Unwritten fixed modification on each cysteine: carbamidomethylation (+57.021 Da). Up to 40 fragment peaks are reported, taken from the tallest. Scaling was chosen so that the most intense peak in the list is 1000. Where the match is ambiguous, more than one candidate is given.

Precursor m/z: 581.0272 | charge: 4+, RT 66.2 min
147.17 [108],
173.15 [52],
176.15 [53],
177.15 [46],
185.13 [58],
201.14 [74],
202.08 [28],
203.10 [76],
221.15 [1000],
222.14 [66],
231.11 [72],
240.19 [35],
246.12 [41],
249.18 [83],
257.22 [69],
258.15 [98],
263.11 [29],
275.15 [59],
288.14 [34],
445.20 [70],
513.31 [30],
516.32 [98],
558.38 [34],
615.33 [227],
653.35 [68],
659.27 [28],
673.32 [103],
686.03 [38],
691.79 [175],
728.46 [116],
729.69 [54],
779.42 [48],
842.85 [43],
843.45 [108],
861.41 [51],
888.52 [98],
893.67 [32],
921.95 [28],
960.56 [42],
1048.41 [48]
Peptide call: TFDDGTADRPYGHCIVAGIQK
Certainty: high, 99%
Chemical formula: C100H153N29O33S
Calculated monoisotopic mass: 2320.0906 Da
Intensity explained: 66%
Bond coverage: 12 of 20
From protein: 60S ribosomal protein L27 (AB1Y20_004269, A0AB34J9C9)
Location: 35-55
Species: Prymnesium parvum
Neutral mass: 2320.080 Da
Marked peaks:
| m/z | ion |
|---|---|
| 221.15 | a2 |
| 615.33 | y6 |
| 691.79 | y19^3 |
| 728.46 | y7 |
| 147.17 | y1 |
| 258.15 | y2-NH3 |
| 888.52 | y8 |
| 516.32 | y5 |
| 249.18 | b2 |
| 231.11 | b2-H2O |
| 445.20 | y4 |
| 257.22 | y2-H2O |
| 275.15 | y2 |
| 842.85 | y15^2 |
| 893.67 | y16^2 |
| 513.31 | y9^2 |
| 921.95 | y17^2 |

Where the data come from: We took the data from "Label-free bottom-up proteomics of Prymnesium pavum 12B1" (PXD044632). Sample source (organism): Prymnesium parvum. Conditions of this sample: strain: 12B1; material: lyophilized cell pellet; extract: tryptic peptides (urea/SDS lysate). Protease used: trypsin. Acquisition details: instrument Orbitrap Fusion, fragmentation HCD. Low-resolution MS/MS; allow 0.5 m/z on fragment masses.